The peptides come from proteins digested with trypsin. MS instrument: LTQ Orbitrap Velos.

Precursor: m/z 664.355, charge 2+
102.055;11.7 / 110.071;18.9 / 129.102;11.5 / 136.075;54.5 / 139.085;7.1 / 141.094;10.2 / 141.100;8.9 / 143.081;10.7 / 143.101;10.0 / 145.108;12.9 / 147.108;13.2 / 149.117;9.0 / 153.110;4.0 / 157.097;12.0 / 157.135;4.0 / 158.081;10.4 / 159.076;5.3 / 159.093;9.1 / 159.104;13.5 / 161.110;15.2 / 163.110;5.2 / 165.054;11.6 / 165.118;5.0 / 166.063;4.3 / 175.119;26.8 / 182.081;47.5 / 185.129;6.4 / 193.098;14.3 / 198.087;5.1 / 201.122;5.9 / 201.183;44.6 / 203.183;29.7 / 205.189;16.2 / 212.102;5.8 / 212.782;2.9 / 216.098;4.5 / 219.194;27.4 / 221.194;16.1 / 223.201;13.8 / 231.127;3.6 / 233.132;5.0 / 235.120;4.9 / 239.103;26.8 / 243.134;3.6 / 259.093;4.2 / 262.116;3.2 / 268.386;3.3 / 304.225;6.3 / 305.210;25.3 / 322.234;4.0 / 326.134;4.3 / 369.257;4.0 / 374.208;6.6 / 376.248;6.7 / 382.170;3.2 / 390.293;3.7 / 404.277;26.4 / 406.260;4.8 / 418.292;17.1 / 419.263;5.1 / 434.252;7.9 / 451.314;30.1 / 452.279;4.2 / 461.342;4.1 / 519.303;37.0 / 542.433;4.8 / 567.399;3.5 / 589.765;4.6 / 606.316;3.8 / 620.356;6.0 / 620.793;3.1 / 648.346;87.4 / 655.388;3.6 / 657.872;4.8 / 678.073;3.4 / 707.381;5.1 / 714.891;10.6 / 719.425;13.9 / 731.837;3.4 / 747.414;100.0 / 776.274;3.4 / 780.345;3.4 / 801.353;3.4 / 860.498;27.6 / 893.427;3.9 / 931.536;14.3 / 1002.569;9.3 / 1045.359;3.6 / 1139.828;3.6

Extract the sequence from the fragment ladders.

Precursor m/z 664.355 at 2+ works out to 1326.695 Da neutral mass.

y series, C-terminal end first, starting from the mass of water plus a proton (19.018):
y1 182.081: +163.063 = Y
y2 239.103: +57.022 = G
y3 326.134: +87.031 = S
Subtract the last y ion from the whole peptide (MH+): 1001.57 = a stretch of undetermined residues

b series | from N-terminus | start H+ (1.007):
b1 404.277: +403.270 = V with the terminal +304.21
b2 519.303: +115.026 = possibly D
b3 648.346: +129.043 = E
b4 747.414: +99.068 = V
b5 860.498: +113.084 = L/I
b6 931.536: +71.038 = A
b7 1002.569: +71.033 = A
Gap from the last b ion to MH+ - H2O: 307.12 = a stretch of undetermined residues

Sequence with mass gaps: [iTRAQ8plex]-V{115.026}EVLAASGY. I and L are not distinguished.

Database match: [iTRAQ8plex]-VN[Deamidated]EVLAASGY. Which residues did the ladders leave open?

Gap 115.026 -> N[Deamidated] (115.027)
Peptide mass: 1326.697 Da (calculated).

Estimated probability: 0.99
Peak assignments:
102.055 immonium E
136.075 immonium Y
182.081 y1
198.087 ASG-H2O internal
216.098 ASG internal
239.103 y2
305.210 cleaved tag
326.134 y3
404.277 b1
519.303 b2
620.356 a3
648.346 b3
747.414 b4
860.498 b5
931.536 b6
1002.569 b7